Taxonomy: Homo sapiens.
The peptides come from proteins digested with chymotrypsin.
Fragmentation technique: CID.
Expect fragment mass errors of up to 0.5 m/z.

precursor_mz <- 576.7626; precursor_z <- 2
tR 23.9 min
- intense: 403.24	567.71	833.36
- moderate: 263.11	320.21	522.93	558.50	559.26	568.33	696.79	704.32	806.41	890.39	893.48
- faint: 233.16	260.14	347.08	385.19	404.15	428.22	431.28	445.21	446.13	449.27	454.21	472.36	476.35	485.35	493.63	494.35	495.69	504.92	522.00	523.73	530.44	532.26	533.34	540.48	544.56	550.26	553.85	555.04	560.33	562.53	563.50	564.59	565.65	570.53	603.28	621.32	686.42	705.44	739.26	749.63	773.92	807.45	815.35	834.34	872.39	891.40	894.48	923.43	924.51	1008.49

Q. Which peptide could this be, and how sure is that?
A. SGDSGKATEGPF, very high

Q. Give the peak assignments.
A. 260.14 [b3+]; 263.11 [y2+]; 320.21 [y3+]; 347.08 [b4+]; 404.15 [b5+]; 431.28 [y4-H2O+]; 449.27 [y4+]; 494.35 [b11++]; 504.92 [y10++]; 532.26 [b6+]; 550.26 [y5+]; 567.71 [prec-H2O++]; 603.28 [b7+]; 621.32 [y6+]; 686.42 [b8-H2O+]; 704.32 [b8+]; 705.44 [b8+ isotope]; 806.41 [y8+]; 807.45 [y8+ isotope]; 815.35 [b9-H2O+]; 833.36 [b9+]; 834.34 [b9+ isotope]; 872.39 [b10-H2O+]; 890.39 [b10+]; 891.40 [b10+ isotope]; 893.48 [y9+]; 894.48 [y9+ isotope]; 1008.49 [y10+]

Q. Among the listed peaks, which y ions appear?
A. y2, y3, y4, y5, y6, y8, y9 and y10.

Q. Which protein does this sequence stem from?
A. Cadherin-16 (CDH16, O75309), residues 58 to 69.

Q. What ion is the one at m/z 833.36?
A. Peak m/z 833.36 -> b9+: the first 9 residues (SGDSGKATE), charge 1+.